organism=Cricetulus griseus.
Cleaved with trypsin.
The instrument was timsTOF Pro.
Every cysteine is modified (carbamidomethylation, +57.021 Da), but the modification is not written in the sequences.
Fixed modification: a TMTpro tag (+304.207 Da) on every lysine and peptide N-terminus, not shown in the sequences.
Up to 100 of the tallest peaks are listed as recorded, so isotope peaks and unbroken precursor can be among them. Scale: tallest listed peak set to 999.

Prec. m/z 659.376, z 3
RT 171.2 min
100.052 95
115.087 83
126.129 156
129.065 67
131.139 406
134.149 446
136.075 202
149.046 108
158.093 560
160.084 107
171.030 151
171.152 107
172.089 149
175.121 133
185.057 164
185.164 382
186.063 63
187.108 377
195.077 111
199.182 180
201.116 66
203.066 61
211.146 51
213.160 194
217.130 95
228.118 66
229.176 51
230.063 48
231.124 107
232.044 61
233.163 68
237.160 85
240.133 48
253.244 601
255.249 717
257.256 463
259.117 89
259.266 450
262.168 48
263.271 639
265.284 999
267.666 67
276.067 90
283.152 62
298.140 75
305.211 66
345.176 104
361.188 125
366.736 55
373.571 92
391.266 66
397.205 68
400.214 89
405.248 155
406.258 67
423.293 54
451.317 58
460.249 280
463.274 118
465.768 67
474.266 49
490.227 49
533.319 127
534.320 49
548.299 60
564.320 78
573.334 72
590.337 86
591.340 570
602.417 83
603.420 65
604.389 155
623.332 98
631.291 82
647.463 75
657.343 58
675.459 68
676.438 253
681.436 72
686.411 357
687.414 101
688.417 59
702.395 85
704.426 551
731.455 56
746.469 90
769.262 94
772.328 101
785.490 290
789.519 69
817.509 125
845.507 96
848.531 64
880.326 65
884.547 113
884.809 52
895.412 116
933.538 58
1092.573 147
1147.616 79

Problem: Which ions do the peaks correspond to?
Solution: {"175.121": "y1 +R", "361.188": "y3 +EG", "460.249": "y4 +V", "573.334": "y5 +L", "686.411": "y6 +I", "785.490": "y7 +V", "884.547": "y8 +V", "406.258": "b1 +T", "591.340": "b3 +QG", "704.426": "b4 +L", "817.509": "b5 +L", "1092.573": "b7 +CD", "158.093": "y1-NH3", "172.089": "y3-H2O²⁺", "789.519": "a5", "305.211": "whole tag", "126.129": "tag reporter", "131.139": "tag reporter", "134.149": "tag reporter", "687.414": "y6 M+1", "688.417": "y6 M+2"}

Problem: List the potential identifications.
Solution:
* TQGLLCDVVILVEGR - high, 99%

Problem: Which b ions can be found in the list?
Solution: b1, b3, b4, b5 and b7.